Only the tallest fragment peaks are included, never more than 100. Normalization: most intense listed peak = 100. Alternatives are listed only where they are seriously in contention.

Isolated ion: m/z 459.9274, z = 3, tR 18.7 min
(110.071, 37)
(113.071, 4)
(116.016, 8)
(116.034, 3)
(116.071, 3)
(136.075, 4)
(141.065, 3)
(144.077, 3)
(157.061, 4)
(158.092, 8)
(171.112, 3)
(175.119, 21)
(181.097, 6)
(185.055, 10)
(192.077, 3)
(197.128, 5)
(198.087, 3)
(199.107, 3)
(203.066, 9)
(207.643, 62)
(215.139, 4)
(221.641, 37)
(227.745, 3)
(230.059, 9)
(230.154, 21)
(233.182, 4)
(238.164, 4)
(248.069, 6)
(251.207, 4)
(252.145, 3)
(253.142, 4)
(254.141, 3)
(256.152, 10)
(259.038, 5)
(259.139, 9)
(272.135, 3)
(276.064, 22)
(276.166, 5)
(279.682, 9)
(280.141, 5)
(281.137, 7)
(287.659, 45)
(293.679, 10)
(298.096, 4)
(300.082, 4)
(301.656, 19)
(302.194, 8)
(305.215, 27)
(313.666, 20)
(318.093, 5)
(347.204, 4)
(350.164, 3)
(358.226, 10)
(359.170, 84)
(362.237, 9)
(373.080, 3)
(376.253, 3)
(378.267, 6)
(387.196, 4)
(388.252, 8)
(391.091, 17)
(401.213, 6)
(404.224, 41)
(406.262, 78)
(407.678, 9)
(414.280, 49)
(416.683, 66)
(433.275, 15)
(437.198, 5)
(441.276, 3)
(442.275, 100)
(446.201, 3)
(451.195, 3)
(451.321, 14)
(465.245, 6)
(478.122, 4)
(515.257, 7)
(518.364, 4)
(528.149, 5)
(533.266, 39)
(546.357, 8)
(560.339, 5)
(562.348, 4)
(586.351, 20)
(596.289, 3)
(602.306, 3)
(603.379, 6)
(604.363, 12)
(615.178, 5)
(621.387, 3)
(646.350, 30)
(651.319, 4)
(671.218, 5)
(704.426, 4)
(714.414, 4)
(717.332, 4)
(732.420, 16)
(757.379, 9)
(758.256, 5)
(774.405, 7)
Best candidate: (+304.21)-TPTQLEGATR (99%)
Molecular formula: C52[13C]7H101N15[15N]2O20
Calculated monoisotopic mass: 1376.7584 Da
Error: +1.4 ppm
Observed mass: 1376.760 Da
Stretches of unproven order: P2-T3
Assigned peaks: b1 (406.262) | y4 (404.224) | y5 (533.266) | y6 (646.350) | intact tag (305.215) | y1 (175.119) | b3-H2O (586.351) | b4 (732.420) | b3 (604.363) | y2-NH3 (259.139) | y7-NH3 (757.379) | y1-NH3 (158.092) | y5-H2O (515.257) | y7 (774.405) | a1 (378.267) | y2 (276.166) | a4 (704.426) | b4-H2O (714.414) | y3 (347.204) | y4-NH3 (387.196)

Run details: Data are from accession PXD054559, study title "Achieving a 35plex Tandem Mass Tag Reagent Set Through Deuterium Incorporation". The sample under study is from Homo sapiens. Enzyme used for proteolysis: trypsin. Precursor fragmentation: HCD.